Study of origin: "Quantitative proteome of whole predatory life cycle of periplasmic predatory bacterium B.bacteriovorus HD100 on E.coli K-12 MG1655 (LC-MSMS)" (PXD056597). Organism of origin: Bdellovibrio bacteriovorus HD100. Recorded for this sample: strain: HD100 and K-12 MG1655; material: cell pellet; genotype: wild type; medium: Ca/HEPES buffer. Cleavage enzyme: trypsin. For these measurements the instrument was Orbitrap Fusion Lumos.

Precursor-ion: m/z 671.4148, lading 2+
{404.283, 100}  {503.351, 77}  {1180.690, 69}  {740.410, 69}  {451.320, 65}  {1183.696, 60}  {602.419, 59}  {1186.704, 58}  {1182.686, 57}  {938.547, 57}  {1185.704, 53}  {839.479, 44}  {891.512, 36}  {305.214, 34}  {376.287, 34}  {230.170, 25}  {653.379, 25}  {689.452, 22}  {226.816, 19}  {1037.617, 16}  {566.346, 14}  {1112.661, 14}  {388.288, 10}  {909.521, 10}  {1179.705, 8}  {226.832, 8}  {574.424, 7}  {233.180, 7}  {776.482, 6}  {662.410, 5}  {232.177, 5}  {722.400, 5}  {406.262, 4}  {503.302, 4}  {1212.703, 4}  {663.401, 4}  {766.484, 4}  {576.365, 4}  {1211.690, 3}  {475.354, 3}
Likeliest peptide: [+304.2071]-VVVSSDK[+304.2071]
Match probability: 0.99
Mods: a TMTpro tag on the N-terminus and a TMTpro tag on K7; Formula: C47[13C]14H106N10[15N]4O18; Calculated mass: 1340.8161 Da; Precursor error: -0.8 ppm; Explained intensity: 60%; Cleavages seen: 6 of 6; Precursor neutral mass: 1340.815 Da
What each peak is: 451.32 (y1) | 566.35 (y2) | 653.38 (y3) | 740.41 (y4) | 839.48 (y5) | 938.55 (y6) | 404.28 (b1) | 503.35 (b2) | 602.42 (b3) | 689.45 (b4) | 776.48 (b5) | 891.51 (b6) | 722.40 (y4-H2O) | 376.29 (a1) | 475.35 (a2) | 574.42 (a3) | 662.41 (prec-H2O++) | 305.21 (whole tag)